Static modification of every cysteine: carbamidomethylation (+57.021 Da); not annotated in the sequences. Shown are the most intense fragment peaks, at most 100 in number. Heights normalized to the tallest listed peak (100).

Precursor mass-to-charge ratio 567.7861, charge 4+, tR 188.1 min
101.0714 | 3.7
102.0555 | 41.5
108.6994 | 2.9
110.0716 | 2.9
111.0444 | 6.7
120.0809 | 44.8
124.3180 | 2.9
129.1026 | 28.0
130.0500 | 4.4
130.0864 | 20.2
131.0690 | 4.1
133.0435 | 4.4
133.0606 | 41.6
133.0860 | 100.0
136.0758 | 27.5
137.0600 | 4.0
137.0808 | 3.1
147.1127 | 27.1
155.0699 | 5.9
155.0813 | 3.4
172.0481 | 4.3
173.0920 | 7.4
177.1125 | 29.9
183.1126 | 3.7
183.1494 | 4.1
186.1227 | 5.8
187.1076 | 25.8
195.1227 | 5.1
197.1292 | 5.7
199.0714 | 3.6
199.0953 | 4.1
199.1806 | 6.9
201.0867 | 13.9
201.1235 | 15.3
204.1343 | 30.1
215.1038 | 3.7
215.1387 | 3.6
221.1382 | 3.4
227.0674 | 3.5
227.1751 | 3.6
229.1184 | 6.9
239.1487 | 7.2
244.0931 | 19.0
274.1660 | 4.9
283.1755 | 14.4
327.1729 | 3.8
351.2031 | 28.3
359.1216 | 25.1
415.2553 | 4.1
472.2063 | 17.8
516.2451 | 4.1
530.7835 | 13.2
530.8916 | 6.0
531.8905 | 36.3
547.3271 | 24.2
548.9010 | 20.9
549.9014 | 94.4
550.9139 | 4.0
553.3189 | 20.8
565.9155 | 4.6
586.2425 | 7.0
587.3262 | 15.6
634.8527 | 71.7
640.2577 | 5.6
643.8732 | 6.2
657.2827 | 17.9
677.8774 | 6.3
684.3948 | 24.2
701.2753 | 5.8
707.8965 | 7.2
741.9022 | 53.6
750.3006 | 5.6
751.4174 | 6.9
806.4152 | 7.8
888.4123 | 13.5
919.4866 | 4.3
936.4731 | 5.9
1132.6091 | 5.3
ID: NEDLNAEDVYSRLTTPVFGK, 0.99
Theoretical neutral mass: 2267.1070 Da
Precursor mass error: +3.7 ppm
Matched intensity: 54%
Cleavages seen: 13 of 19
Precursor neutral mass: 2267.115 Da
Residues whose order the peaks leave open: N1-E2, S11-T15, P16-V17
Peak identities:
102.0555: imm. E
120.0809: imm. F
129.1026: y1-H2O+
130.0864: y1-NH3+
136.0758: imm. Y
137.0808: imm. Y M+1
147.1127: y1+
173.0920: int AE-CO
186.1227: y2-H2O+
187.1076: y2-NH3+
197.1292: int PV
201.0867: int AE
201.1235: int DL-CO
204.1343: y2+
215.1038: int DV
215.1387: int LT
227.0674: b2-NH3+
229.1184: int DL
244.0931: b2+
274.1660: y5++
351.2031: y3+
359.1216: b3+
472.2063: b4+
547.3271: y5+
553.3189: y10++
586.2425: b5+
634.8527: y11++
640.2577: b6-NH3+
657.2827: b6+
684.3948: y12++
741.9022: y13++
806.4152: y14++

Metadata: The sample under study is from Homo sapiens. Recorded for this sample: material: colorectal tissue, microdissected cells (FFPE); clinical group: cancer. Digest: trypsin. Fragmentation mode: HCD.